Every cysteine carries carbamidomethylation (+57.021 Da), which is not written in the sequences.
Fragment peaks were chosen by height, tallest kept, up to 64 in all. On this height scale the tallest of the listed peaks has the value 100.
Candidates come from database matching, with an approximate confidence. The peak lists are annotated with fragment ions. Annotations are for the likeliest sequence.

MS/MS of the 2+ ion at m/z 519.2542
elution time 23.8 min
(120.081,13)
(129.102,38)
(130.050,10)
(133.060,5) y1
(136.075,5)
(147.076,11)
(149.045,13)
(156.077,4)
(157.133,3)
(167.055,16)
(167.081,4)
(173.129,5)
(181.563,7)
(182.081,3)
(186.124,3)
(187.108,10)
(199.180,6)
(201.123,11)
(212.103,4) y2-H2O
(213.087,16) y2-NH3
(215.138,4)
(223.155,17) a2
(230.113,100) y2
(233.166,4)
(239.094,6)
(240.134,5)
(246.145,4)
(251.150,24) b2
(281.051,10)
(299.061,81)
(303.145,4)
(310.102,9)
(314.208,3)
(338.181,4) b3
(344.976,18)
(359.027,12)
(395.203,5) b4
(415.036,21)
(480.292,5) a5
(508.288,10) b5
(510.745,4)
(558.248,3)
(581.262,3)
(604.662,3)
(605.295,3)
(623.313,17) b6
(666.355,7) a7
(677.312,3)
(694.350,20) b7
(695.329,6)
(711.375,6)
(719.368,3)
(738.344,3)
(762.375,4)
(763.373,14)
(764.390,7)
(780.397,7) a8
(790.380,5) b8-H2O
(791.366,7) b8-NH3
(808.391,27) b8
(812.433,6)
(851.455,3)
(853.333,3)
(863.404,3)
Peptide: HLSGIDANPN, 99%
Calculated mass: 1036.4938 Da
Backbone bonds with an ion: 8 of 9
From protein: Fatty acid synthase (FASN, P49327)
Protein positions: 804-813
Measured neutral mass: 1036.494 Da
Residues whose order the peaks leave open: H1-L2

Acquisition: Sample source (organism): Homo sapiens. The protease here was chymotrypsin. Acquisition details: instrument Orbitrap Eclipse, fragmentation HCD.